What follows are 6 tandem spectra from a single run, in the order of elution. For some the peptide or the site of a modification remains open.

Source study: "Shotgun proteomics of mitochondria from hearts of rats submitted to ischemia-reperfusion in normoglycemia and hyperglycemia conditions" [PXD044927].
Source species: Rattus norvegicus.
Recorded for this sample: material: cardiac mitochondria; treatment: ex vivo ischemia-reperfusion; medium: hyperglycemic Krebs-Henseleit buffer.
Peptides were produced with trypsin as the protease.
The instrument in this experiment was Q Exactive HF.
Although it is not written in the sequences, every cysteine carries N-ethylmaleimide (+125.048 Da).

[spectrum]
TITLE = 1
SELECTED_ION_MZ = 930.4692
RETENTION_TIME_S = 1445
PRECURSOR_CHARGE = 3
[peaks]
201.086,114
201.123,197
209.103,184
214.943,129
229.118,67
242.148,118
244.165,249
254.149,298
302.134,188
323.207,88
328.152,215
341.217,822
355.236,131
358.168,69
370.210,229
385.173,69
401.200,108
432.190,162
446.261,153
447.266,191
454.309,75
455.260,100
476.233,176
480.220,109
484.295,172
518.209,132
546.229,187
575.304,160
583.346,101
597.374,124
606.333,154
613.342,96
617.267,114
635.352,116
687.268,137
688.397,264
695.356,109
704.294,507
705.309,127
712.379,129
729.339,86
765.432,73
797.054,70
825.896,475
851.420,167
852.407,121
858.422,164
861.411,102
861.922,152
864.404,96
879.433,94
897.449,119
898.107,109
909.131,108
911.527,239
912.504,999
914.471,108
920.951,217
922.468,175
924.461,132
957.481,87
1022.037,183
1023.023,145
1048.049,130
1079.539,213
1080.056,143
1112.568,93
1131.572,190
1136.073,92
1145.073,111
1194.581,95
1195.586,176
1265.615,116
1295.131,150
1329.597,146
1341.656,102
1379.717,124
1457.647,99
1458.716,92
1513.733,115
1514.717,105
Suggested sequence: VTAETEN[Deamidated]GKTVTVKEDQVM[Oxidation]QQNPPK picked at isotope +1
P(correct): 0.85
Lower-ranked matches: none found
Modifications: deamidation on N7 and oxidation on M19
Observed mass: 2788.386 Da (M+1 peak)
Assignments: y3 (341.217), b3-H2O (254.149), y2 (244.165), y16-NH3^2 (920.951), y19^2 (1079.539), b2 (201.123), internal TAE (302.134), y18^2 (1022.037), y7 (858.422), y11 (1329.597), p-NH3^3 (924.461), b16^2 (852.407), y11-CH4SO (1265.615), b4 (401.200), y4 (455.260), y21^2 (1194.581), y3-H2O (323.207), y8 (957.481)

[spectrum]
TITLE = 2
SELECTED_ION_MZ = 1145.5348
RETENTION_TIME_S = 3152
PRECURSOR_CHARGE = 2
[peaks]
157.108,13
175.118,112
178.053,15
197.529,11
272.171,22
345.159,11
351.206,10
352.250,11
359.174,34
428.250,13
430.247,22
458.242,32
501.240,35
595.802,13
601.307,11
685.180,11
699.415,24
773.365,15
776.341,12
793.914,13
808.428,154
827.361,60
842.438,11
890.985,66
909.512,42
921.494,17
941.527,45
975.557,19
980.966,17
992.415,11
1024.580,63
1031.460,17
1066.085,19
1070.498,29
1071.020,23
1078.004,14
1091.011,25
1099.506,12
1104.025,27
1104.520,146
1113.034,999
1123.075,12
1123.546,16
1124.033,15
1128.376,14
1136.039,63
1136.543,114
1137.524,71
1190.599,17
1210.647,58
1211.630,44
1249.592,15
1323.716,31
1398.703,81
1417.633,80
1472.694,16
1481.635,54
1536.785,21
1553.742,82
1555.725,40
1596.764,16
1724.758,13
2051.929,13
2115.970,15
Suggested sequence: RSQEQM[Oxidation]DNFTLDINTAYAR picked at isotope +1
P(correct): 0.85
Lower-ranked matches: none found
Modifications: oxidation on M6
Source protein: MICOS complex subunit Mic60 (Immt, Q3KR86)
Observed mass: 2289.055 Da (M+1 peak)
Assignments: p-CH4SO^2 (1113.034), y7 (808.428), p-H2O^2+i (1136.543), y1 (175.118), y12 (1398.703), b12-CH4SO (1417.633), p-H2O^2 (1136.039), b7-CH4SO (827.361), b12 (1481.635), b4 (501.240), y14-CH4SO (1596.764), y1-H2O (157.108), b6 (776.341)

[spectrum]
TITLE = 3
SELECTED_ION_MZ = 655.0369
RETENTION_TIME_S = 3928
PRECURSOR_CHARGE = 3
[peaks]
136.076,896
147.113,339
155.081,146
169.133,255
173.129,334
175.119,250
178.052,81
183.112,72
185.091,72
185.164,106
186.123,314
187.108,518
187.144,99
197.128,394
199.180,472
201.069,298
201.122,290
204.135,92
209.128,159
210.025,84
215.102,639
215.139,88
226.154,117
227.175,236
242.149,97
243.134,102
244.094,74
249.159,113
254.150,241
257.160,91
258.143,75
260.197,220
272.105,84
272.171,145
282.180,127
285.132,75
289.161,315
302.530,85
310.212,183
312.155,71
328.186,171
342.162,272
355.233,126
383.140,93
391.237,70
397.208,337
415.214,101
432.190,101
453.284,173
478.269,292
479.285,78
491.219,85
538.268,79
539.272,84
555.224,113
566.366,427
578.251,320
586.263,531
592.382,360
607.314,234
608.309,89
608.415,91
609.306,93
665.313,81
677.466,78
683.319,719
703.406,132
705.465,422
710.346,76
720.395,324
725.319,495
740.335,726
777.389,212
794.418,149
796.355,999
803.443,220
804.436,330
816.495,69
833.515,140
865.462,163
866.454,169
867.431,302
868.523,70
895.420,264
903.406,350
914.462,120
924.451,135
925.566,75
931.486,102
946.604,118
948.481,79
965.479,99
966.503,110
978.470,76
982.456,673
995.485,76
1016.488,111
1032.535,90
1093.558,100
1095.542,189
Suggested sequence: LLQPPKGVLLYGPPGCGK picked at isotope +1
P(correct): 0.99
Lower-ranked matches: none found
Modifications: only the fixed ones
Source protein: Outer mitochondrial transmembrane helix translocase (Atad1, Q505J9)
Observed mass: 1962.089 Da (M+1 peak)
Assignments: Imm-Y (136.076), y7 (740.335), y6 (683.319), y5 (586.263), y2-NH3 (187.108), a2 (199.180), internal PPKGVL (592.382), y8 (903.406), y1 (147.113), y15^2 (804.436), y2-H2O (186.123), y6^2 (342.162), b2 (227.175), b8 (833.515), b3 (355.233), b9 (946.604), y9 (1016.488), y3 (432.190), internal PGC (383.140), y2 (204.135), internal PKGVLL (608.415), b8-NH3 (816.495)

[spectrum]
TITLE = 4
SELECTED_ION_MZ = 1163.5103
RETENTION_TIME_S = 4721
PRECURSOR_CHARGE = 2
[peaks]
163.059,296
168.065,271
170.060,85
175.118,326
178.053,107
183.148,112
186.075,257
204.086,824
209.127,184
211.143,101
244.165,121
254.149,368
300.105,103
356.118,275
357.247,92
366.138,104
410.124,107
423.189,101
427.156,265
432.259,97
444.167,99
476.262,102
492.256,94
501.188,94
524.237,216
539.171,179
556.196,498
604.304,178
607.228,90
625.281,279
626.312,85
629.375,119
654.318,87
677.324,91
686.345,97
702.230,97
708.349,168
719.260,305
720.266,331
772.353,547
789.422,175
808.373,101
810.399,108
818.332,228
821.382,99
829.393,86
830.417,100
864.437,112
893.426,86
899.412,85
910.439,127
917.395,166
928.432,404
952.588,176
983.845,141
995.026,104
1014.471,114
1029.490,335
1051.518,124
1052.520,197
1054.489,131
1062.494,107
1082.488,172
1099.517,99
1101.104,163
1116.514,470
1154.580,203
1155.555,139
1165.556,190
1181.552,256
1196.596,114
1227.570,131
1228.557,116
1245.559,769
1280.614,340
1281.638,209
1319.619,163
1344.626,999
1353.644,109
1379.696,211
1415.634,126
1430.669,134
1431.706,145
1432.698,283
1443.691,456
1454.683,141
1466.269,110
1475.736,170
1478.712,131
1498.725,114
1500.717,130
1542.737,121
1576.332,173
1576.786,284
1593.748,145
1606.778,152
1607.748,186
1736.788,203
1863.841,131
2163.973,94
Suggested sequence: WGDAGAEYVMESTGVFTTM[Oxidation]EK picked at isotope +1
P(correct): 0.80
Lower-ranked matches: WGDAGAEYMVESTGVFTTM[Oxidation]EK picked at isotope +1 - 0.10
Two adjacent residues could be the other way round.
Observed mass: 2325.006 Da (M+1 peak)
Assignments for the first candidate: y11 (1245.559), y6 (772.353), y10 (1116.514), y8 (928.432), y9 (1029.490), y5 (625.281), y4 (524.237), y10-CH4SO (1052.520), y6-CH4SO (708.349), y11-H2O (1227.570), y8-H2O (910.439), y11-NH3 (1228.557), y8-CH4SO (864.437), y3 (423.189)

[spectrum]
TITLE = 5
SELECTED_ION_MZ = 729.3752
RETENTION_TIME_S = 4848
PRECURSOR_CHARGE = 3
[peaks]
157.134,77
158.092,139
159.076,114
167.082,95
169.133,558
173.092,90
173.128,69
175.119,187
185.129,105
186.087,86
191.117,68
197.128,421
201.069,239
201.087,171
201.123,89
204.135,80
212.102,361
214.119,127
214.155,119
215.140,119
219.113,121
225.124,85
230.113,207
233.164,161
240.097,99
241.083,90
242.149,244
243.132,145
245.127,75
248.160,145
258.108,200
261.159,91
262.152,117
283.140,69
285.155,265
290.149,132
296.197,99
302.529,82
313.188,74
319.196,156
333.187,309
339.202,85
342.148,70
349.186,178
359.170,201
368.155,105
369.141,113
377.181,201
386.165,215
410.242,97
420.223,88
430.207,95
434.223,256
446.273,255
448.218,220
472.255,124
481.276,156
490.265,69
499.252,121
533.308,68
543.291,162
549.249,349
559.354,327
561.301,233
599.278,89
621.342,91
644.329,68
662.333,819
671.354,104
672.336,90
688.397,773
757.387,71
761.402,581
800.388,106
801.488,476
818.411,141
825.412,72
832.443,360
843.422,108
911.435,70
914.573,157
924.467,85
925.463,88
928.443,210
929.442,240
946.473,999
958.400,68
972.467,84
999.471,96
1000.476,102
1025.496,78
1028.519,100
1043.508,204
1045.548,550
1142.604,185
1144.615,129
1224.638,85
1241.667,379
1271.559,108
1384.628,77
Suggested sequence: EAIKGAGTDEACLIEILASR picked at isotope +1
P(correct): 0.99
Lower-ranked matches: none found
Modifications: only the fixed ones
Observed mass: 2185.104 Da (M+1 peak)
Assignments: y6 (688.397), y7 (801.488), internal AGT-H2O (212.102), y5 (559.354), y3 (333.187), y4 (446.273), internal AGT (230.113), b11 (1043.508), y1 (175.119), y9 (1142.604), b2 (201.087), y8 (914.573), b5-H2O (481.276), y1-NH3 (158.092), y2 (262.152), b12 (1271.559), b9 (843.422), a2 (173.092), internal GAG (186.087), b10 (972.467), b11-H2O (1025.496), b13 (1384.628), y2-NH3 (245.127), b9-H2O (825.412)

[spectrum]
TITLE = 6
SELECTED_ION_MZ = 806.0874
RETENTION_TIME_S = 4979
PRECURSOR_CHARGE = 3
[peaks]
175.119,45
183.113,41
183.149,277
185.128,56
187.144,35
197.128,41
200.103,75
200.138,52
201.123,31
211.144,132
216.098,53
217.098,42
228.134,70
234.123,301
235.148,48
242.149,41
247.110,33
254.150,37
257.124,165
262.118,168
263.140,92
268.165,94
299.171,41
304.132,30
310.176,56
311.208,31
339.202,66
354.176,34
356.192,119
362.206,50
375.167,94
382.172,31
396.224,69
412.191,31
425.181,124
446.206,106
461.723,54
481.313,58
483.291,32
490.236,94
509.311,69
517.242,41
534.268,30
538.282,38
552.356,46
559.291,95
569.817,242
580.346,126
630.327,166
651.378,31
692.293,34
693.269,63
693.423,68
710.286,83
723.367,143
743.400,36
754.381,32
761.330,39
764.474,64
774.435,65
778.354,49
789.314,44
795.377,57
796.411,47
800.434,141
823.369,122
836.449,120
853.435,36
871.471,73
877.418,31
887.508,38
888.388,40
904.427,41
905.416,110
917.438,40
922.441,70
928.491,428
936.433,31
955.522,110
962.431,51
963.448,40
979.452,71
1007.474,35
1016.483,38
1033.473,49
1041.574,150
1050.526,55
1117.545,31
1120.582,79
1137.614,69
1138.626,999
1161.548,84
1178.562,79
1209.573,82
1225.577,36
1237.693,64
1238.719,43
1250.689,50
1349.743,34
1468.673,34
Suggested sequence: NFYGGNGIVGAQVPLGAGIALACK picked at isotope +1
P(correct): 0.99
Lower-ranked matches: none found
Modifications: only the fixed ones
Observed mass: 2415.240 Da (M+1 peak)
Assignments: y11 (1138.626), y9 (928.491), a2 (234.123), internal PL-CO (183.149), y11^2 (569.817), b2 (262.118), y5 (630.327), internal GAQ (257.124), y10 (1041.574), y7 (800.434), internal PL (211.144), b3 (425.181), b8 (823.369), internal VGAQ (356.192), b9-NH3 (905.416), y3 (446.206), y4 (559.291), y2 (375.167), internal PLG (268.165), b7 (710.286), b12 (1178.562), internal AQ (200.103), y8 (871.471), b10 (979.452), b9 (922.441), internal QV (228.134), internal AQVP (396.224), internal PLGA (339.202), y12 (1237.693), b7-NH3 (693.269), a8 (795.377), internal IA (185.128), internal QV-CO (200.138), b10-NH3 (962.431), b11-NH3 (1033.473), internal AQV (299.171), internal VP (197.128), internal LGA (242.149), b9-H2O (904.427)